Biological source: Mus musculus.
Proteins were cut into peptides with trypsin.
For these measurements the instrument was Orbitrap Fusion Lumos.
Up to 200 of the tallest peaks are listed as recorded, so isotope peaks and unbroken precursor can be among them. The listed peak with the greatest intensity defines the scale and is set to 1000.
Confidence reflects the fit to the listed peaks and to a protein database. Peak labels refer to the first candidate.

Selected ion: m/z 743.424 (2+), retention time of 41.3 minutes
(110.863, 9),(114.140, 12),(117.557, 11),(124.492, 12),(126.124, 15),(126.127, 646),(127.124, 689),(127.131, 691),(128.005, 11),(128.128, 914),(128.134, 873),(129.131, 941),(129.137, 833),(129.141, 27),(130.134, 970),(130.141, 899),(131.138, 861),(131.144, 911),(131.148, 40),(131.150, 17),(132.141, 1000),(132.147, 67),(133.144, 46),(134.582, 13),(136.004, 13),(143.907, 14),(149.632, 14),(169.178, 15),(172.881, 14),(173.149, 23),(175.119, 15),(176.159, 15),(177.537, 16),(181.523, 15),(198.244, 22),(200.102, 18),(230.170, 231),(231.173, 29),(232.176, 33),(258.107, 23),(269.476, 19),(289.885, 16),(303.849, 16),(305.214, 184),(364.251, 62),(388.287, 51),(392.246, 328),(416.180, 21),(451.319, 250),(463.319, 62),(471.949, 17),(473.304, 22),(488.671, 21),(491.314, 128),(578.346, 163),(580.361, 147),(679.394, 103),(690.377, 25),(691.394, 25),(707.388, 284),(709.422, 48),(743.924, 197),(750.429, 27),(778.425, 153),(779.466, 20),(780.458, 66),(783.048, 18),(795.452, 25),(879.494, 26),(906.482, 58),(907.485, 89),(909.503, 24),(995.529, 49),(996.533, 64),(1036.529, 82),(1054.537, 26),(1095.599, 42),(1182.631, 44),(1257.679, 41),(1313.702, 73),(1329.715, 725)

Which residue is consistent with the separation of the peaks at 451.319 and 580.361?
Difference 129.042, in line with glutamate (E) (residue mass 129.043).

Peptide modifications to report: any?
Yes, the peptide has a TMTpro tag on the N-terminus and a TMTpro tag on K8.

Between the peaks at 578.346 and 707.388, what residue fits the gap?
Measured gap 129.042 versus residue mass 129.043: a match to glutamate (E).

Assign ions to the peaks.
126.124 [tag reporter], 126.127 [tag reporter], 127.124 [tag reporter], 127.131 [tag reporter], 128.128 [tag reporter], 128.134 [tag reporter], 129.131 [tag reporter], 129.137 [tag reporter], 129.141 [tag reporter], 130.134 [tag reporter], 130.141 [tag reporter], 131.138 [tag reporter], 131.144 [tag reporter], 131.148 [tag reporter], 131.150 [tag reporter], 132.141 [tag reporter], 132.147 [tag reporter], 133.144 [tag reporter], 200.102 [int AQ], 258.107 [int QE], 305.214 [intact tag], 364.251 [a1], 392.246 [b1], 416.180 [int SEAQ], 451.319 [y1], 463.319 [a2], 473.304 [b2-H2O], 491.314 [b2], 578.346 [b3], 580.361 [y2], 679.394 [a4], 691.394 [y3-NH3], 707.388 [b4], 750.429 [a5], 778.425 [b5], 906.482 [b6], 995.529 [y6]

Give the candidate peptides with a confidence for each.
[TMTpro]-SVSEAQEK[TMTpro]
Confidence in the match: secure

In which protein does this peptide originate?
TBC1 domain family member 15 (Tbc1d15, Q9CXF4), residues 375 to 382.